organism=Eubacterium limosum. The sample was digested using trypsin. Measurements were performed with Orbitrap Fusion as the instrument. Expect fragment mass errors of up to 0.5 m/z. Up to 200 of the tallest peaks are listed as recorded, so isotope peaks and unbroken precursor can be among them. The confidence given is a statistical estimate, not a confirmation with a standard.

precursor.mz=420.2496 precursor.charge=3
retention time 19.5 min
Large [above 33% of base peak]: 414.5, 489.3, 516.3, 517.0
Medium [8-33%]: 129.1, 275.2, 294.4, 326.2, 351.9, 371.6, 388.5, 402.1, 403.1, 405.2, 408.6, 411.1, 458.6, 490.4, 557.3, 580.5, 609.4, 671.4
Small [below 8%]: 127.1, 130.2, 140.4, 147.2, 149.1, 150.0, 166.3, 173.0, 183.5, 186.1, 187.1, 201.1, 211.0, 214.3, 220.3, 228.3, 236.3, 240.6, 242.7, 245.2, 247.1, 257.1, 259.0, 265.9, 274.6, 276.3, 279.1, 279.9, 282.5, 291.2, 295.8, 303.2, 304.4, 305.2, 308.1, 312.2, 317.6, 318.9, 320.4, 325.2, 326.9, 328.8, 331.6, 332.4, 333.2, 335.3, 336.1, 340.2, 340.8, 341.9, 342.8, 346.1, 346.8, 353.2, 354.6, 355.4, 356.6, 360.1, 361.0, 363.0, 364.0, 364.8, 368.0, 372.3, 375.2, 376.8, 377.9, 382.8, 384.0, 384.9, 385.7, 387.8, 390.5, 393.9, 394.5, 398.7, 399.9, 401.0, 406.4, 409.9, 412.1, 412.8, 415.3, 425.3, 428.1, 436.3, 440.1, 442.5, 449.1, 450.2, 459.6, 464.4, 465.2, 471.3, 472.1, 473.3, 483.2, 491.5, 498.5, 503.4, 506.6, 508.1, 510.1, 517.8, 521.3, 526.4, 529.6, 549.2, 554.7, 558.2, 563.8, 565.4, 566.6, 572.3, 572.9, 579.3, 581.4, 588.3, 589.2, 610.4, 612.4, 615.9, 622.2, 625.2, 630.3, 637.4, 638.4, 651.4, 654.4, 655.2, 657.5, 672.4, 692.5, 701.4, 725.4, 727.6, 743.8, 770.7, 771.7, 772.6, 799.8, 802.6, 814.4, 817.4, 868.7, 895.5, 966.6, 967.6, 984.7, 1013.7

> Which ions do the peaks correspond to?
414.5 = prec-H2O³⁺, 516.3 = y(9)²⁺, 489.3 = y(4), 580.5 = y(10)²⁺, 351.9 = y(6)²⁺, 671.4 = b(6), 557.3 = b(5), 371.6 = b(10)³⁺, 129.1 = y(1)-H2O, 326.2 = b(3)-NH3, 458.6 = y(8)²⁺, 490.4 = y(4) isotope, 275.2 = y(2), 388.5 = y(3), 228.3 = b(2), 984.7 = b(9), 558.2 = b(5) isotope, 672.4 = b(6) isotope, 588.3 = y(5), 147.2 = y(1), 589.2 = y(5) isotope

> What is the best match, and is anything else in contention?
VKDVDNVTIKK
Probability correct: 99%